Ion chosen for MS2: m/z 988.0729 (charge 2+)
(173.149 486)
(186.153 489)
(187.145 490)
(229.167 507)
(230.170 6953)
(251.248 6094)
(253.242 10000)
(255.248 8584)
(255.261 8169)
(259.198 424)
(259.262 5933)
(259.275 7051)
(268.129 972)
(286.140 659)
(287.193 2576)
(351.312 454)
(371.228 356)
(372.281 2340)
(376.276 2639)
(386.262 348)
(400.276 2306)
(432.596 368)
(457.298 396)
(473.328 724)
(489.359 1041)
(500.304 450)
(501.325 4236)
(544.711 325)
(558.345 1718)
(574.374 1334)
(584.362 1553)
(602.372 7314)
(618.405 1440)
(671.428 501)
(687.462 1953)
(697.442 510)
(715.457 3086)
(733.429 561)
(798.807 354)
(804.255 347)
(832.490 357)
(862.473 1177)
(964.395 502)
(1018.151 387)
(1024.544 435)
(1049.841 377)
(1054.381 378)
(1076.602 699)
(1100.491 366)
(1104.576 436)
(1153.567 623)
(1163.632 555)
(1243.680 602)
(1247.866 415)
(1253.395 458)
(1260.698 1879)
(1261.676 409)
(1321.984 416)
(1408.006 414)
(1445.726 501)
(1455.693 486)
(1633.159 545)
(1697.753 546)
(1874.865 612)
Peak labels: 376.276: y1, 489.359: y2, 618.405: y3, 733.429: y4, 862.473: y5, 1076.602: y7, 1163.632: y8, 1260.698: y9, 287.193: b1, 400.276: b2, 501.325: b3, 602.372: b4, 715.457: b5, 584.362: b4-18, 697.442: b5-18, 259.198: a1, 372.281: a2, 473.328: a3, 574.374: a4, 687.462: a5, 268.129: PST-18 internal, 286.140: PST internal, 230.170: tag ion
Ranked matches:
1. [TMT6plex]-GLTTIPSTIEDELK[TMT6plex] (high)
Modified residues: a TMT 6/10/11-plex tag on the N-terminus and a TMT 6/10/11-plex tag on K14
Molecular formula: C82[13C]8H153N17[15N]2O29
Error: +1.1 ppm
Matched intensity: 43%
Cleavages seen: 12 of 13
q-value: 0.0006
Protein's organism: Mytilus galloprovincialis
Measured neutral mass: 1974.131 Da

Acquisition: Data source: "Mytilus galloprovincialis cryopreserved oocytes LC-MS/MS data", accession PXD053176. The sample derives from Mytilus galloprovincialis. Sample details: material: oocytes; multiplexed conditions: seawater control, DMSO 1.5 M, ethylene glycol 1.5 M, each cryoprotectant with flash freezing or monitored slow freezing; fraction: 4. Proteins were cut into peptides with trypsin. Recorded on LTQ Orbitrap Elite.